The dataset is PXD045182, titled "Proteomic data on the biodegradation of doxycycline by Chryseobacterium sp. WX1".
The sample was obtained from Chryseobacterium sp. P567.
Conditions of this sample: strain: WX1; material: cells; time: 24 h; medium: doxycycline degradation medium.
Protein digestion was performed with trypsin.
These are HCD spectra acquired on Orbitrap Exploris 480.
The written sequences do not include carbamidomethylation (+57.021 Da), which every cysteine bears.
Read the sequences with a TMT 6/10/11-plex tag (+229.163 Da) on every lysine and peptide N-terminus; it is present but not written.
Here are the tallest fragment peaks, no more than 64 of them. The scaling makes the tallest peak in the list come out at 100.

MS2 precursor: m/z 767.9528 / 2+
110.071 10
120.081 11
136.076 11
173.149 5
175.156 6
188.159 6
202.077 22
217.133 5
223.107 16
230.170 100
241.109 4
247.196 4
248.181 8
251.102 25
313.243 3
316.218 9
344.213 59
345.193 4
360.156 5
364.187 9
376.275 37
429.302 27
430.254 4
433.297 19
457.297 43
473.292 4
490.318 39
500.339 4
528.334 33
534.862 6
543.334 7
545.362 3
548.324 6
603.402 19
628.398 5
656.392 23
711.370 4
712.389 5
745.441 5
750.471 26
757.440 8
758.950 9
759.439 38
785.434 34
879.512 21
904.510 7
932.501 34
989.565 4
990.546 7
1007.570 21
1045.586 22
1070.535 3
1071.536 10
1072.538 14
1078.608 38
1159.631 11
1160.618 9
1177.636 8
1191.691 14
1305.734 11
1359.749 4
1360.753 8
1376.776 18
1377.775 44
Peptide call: NIAQEFINK (0.99)
Elemental formula: C64[13C]8H117N15[15N]2O19
Calculated mass: 1533.8921 Da
Precursor error: -0.7 ppm
Bonds covered: 8 of 8
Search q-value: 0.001
Measured neutral mass: 1533.891 Da
Residues whose order the peaks leave open: none
Matched peaks:
120.081	Imm-F
230.170	cleaved tag
316.218	a1
344.213	b1
376.275	y1
429.302	a2
457.297	b2
473.292	y2-NH3
490.318	y2
500.339	a3
528.334	b3
603.402	y3
628.398	a4
656.392	b4
750.471	y4
757.440	a5
758.950	parent-H2O²⁺
759.439	parent-NH3²⁺
785.434	b5
879.512	y5
904.510	a6
932.501	b6
989.565	y6-H2O
990.546	y6-NH3
1007.570	y6
1045.586	b7
1078.608	y7
1159.631	b8
1191.691	y8